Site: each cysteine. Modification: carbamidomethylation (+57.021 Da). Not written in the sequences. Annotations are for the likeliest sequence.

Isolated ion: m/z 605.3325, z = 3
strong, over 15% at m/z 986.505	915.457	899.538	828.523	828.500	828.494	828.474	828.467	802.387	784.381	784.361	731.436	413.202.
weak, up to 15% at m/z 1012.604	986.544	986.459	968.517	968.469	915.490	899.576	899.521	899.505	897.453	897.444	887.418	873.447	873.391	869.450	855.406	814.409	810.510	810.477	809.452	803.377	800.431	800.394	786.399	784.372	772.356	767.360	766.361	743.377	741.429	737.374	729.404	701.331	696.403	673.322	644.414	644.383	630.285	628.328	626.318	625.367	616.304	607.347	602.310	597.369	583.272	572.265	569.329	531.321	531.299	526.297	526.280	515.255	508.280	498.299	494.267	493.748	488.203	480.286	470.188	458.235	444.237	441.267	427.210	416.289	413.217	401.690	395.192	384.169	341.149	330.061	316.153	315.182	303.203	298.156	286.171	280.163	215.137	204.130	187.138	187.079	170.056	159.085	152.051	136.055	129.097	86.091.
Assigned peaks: 204.130 = y2 | 303.203 = y3 | 416.289 = y4 | 531.321 = y5 | 731.436 = y7 | 828.474 = y8 | 899.521 = y9 | 1012.604 = y10 | 315.182 = b2 | 630.285 = b5 | 701.331 = b6 | 802.387 = b7 | 401.690 = b7++ | 915.457 = b8 | 458.235 = b8++ | 986.505 = b9 | 493.748 = b9++ | 286.171 = y3-NH3 | 810.477 = y8-H2O | 441.267 = y9-H2O++ | 498.299 = y10-NH3++ | 298.156 = b2-NH3 | 784.361 = b7-H2O | 897.444 = b8-H2O | 968.469 = b9-H2O | 316.153 = int(SLD) | 413.202 = int(PSLD)
Best candidate: WKEGEATLAPSLDLVGK [confident]
Formula: C82H132N20O26
Theoretical neutral mass: 1812.9622 Da
Explained intensity: 33%
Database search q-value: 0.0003
Source protein: Alkyl hydroperoxide reductase C (ahpC, P0AE10)
Residues the ladder does not order: W1-K2, E3-E5, S11-L12, G16-K17

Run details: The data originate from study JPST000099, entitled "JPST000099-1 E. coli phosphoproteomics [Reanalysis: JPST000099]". Organism(s): Escherichia coli. Sample conditions: extract: phosphopeptide enrichment. enzyme=trypsin. MS used: TripleTOF 5600.